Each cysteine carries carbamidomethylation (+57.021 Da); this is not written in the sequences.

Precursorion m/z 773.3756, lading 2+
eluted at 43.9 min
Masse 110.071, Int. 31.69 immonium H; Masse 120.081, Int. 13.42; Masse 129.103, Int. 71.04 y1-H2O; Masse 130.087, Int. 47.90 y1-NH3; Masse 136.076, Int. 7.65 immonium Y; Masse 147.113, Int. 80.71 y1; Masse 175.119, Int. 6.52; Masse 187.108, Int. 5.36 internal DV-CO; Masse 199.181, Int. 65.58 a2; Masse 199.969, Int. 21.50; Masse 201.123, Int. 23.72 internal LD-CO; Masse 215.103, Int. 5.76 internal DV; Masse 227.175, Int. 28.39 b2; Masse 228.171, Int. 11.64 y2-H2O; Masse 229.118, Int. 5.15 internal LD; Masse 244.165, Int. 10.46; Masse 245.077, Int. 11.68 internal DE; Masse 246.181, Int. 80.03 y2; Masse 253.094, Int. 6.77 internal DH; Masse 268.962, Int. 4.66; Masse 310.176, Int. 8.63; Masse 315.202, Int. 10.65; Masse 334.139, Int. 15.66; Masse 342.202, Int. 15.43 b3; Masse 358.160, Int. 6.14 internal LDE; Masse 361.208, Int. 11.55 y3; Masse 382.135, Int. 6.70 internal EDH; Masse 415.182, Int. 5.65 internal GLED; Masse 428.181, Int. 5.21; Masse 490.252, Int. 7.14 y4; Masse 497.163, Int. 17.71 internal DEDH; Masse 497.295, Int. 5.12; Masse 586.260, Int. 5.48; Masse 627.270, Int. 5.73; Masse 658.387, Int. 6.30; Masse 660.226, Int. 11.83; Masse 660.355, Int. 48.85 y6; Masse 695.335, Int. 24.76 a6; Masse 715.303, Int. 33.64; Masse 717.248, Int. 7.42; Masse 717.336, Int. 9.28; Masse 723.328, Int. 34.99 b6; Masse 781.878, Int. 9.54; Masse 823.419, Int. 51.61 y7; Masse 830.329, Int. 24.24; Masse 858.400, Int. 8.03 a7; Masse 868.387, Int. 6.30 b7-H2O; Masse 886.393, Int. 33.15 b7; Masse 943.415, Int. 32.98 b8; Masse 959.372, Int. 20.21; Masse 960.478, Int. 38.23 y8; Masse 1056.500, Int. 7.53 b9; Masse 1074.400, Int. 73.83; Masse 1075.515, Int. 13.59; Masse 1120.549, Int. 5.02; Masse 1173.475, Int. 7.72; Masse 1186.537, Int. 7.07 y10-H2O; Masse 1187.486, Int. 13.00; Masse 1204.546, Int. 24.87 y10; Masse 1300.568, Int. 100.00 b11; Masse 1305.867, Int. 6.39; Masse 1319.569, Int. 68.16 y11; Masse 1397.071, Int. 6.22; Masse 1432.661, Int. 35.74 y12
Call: ILDEDHYGLEDVK 99%
Modified residues: none
Chemical formula: C68H104N16O25
Monoisotopic mass: 1544.7359 Da
Error: +0.5 ppm
Backbone bonds with an ion: 11 of 12
Measured neutral mass: 1544.737 Da
Stretches of unproven order: E4-D5

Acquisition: The sample: organism: Treponema phagedenis; material: cell pellet. Digest: trypsin. Instrument | Q Exactive.